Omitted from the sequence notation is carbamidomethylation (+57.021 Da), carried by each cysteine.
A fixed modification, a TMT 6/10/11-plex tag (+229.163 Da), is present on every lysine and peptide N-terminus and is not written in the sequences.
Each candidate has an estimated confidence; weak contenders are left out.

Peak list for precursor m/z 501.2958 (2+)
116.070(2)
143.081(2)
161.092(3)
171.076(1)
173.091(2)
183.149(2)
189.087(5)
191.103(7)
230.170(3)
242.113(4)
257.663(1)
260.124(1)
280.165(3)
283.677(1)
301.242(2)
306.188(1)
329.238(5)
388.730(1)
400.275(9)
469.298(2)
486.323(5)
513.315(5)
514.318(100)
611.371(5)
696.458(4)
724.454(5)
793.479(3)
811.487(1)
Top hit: VANPLSTA 0.99
Modifications: only the fixed ones | Formula: C41[13C]4H77N10[15N]O14 | Theoretical neutral mass: 1000.5756 Da | Bonds covered: 6 of 7 | Organism: Homo sapiens | Observed mass: 1000.577 Da | Order not fixed by the main ion series: T7-A8
Annotation:
161.092  internal ST-CO
171.076  internal ST-H2O
173.091  y2-H2O
189.087  internal ST
191.103  y2
230.170  intact tag
260.124  y3-H2O
301.242  a1
329.238  b1
400.275  b2
486.323  a3
514.318  b3
611.371  b4
696.458  a5
724.454  b5
793.479  b6-H2O
811.487  b6

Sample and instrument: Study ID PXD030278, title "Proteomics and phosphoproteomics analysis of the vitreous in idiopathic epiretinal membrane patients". The analysed material came from Homo sapiens. Sample details: material: vitreous humor. Digest: trypsin. Instrument used: Orbitrap Exploris 480. Fragmentation used: HCD.